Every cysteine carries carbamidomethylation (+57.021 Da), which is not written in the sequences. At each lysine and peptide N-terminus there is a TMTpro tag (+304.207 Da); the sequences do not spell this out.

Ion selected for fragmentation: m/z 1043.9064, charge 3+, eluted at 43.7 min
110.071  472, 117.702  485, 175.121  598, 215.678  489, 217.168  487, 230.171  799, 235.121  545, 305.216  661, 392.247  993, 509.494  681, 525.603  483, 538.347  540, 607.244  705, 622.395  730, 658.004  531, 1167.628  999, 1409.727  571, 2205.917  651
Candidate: SPKPGPAPHDQELGFFLETGLQR
ID confidence: probable
Alternatives: none found
Modifications: only the fixed ones
Calculated mass: 3128.6904 Da
Mass error: +2.2 ppm
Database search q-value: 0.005
Precursor neutral mass: 3128.697 Da
Assignments: 110.071 is immonium H, 175.121 is y1, 235.121 is internal PH, 305.216 is tag ion, 392.247 is b1, 538.347 is b5^2, 622.395 is b7^2, 1167.628 is y10

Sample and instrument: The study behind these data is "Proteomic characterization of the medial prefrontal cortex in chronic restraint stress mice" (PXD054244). The sample was taken from Mus musculus. Recorded for this sample: material: medial prefrontal cortex. The protease used was trypsin. Acquired on Orbitrap Fusion Lumos.